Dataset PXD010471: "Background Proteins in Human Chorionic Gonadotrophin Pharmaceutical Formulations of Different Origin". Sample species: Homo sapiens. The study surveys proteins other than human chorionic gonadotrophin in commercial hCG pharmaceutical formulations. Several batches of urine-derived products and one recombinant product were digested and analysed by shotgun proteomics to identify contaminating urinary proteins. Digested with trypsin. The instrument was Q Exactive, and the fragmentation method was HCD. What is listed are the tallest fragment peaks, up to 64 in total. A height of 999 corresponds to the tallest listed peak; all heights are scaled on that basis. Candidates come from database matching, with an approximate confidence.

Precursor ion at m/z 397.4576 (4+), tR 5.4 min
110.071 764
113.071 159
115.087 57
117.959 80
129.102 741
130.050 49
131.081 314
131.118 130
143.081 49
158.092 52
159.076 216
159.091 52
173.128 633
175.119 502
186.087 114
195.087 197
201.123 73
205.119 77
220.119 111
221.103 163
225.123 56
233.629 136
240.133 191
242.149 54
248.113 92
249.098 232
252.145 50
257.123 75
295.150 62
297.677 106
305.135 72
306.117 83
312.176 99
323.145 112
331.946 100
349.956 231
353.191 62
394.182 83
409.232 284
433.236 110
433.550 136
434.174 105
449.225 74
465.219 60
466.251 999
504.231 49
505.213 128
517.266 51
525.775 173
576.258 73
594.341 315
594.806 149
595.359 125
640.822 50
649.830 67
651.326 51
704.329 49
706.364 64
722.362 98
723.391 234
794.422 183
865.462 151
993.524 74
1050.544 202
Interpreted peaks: 110.071 = imm(H), 115.087 = int. AA-CO, 131.081 = a2, 143.081 = int. AA, 158.092 = y1-NH3, 159.076 = b2, 173.128 = int. SL-CO, 175.119 = y1, 186.087 = int. GQ, 195.087 = int. HG, 201.123 = int. SL, 205.119 = y3++, 233.629 = y4++, 242.149 = int. LQ, 257.123 = int. GQA, 295.150 = y2-NH3, 297.677 = y5++, 312.176 = y2, 323.145 = int. QHG, 353.191 = y6-H2O++, 394.182 = int. HGQA, 409.232 = y3, 433.236 = y8++, 449.225 = y4-NH3, 466.251 = y4, 517.266 = y10-NH3++, 525.775 = y10++, 594.341 = y5, 706.364 = y6-NH3, 722.362 = b7, 723.391 = y6, 794.422 = y7, 865.462 = y8, 993.524 = y9, 1050.544 = y10
Peptide call: ASLQHGQAAEKGPHR, probability 99%
Elemental formula: C66H107N25O21
Precursor error: -3.8 ppm
Matched intensity: 65%
From protein: Golgi-associated kinase 1B (GASK1B, Q6UWH4)
Residues: 58-72
Observed mass: 1585.801 Da
Order taken from the database: A1-S2, L3-H5